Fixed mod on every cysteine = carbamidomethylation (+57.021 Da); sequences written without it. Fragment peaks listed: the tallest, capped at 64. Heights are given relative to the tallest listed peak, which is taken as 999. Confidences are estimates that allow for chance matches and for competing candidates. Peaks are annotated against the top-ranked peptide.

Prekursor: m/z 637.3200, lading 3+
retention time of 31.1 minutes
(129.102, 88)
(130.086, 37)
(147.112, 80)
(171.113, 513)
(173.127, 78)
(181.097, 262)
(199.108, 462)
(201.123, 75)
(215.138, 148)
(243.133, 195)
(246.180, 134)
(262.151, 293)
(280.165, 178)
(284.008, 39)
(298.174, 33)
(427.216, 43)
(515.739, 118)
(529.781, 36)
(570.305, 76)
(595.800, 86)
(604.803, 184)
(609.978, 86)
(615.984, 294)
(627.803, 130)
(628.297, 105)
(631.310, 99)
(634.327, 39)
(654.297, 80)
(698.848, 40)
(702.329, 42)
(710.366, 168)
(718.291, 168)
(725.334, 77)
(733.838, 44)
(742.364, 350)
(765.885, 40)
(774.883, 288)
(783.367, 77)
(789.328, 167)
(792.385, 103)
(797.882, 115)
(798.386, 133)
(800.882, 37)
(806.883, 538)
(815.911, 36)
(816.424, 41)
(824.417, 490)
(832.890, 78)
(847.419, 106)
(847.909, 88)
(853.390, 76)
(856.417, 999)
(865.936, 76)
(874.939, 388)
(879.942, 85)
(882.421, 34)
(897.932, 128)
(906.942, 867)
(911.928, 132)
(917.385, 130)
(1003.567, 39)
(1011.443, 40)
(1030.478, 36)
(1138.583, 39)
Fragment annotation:
m/z 147.112: y1 +K
m/z 246.180: y2 +V
m/z 634.327: y10^2+
m/z 698.848: y11^2+ +E
m/z 742.364: y12^2+ +S
m/z 806.883: y13^2+ +E
m/z 856.417: y14^2+ +V
m/z 906.942: y15^2+ +T
m/z 199.108: b2 +PT
m/z 298.174: b3 +V
m/z 427.216: b4 +E
m/z 832.890: b14^2+
m/z 882.421: b15^2+ +V
m/z 129.102: y1-H2O
m/z 130.086: y1-NH3
m/z 1003.567: y8-CH4SO
m/z 710.366: y12-CH4SO^2+
m/z 774.883: y13-CH4SO^2+
m/z 797.882: y13-H2O^2+
m/z 824.417: y14-CH4SO^2+
m/z 847.419: y14-H2O^2+
m/z 847.909: y14-NH3^2+
m/z 874.939: y15-CH4SO^2+
m/z 897.932: y15-H2O^2+
m/z 181.097: b2-H2O
m/z 280.165: b3-H2O
m/z 171.113: a2
m/z 615.984: parent-CH4SO^3+
m/z 631.310: parent-H2O^3+
m/z 173.127: int TV-CO
m/z 201.123: int TV
m/z 798.386: y13-H2O^2+ iso1
Peptide call: PTVESEEAFKNRM[+15.9949]EVK
Certainty: high
Elemental formula: C81H132N22O29S; Error: +6.8 ppm; Species: Homo sapiens; Measured neutral mass: 1908.938 Da; Order taken from the database: E7-E14

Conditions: Sample species: Homo sapiens. The spectra were recorded with HCD fragmentation.